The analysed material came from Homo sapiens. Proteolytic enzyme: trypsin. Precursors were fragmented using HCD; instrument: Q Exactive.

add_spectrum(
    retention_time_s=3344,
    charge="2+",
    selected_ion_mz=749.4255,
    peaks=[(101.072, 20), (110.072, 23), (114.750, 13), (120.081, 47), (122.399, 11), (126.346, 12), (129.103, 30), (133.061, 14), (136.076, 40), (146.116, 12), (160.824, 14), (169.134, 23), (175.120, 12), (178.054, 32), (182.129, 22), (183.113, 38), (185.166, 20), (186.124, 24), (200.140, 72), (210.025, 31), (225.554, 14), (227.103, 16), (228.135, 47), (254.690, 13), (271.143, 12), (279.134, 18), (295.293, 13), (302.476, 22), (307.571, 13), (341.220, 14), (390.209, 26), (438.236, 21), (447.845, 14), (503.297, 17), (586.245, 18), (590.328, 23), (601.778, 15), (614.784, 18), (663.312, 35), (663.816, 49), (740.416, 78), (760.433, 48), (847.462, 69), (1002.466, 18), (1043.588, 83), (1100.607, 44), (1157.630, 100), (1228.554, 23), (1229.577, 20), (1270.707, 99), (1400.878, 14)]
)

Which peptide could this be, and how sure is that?
QVLGGPVSGLSIGTGR
Probability: 99%

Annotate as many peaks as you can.
a1	101.07
y1	175.12
a2	200.14
b2	228.14
b3	341.22
y4	390.21
b5-NH3	438.24
y5	503.30
y6	590.33
precursor-H2O(2+)	740.42
y8	760.43
y9	847.46
y11	1043.59
y12	1100.61
y13	1157.63
y14	1270.71

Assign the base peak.
The ion at m/z 1157.630 is y13, corresponding to the last 13 residues (GGPVSGLSIGTGR), charge 1+.

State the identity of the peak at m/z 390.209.
m/z 390.209, ion y4, the last 4 residues (GTGR), charge 1+.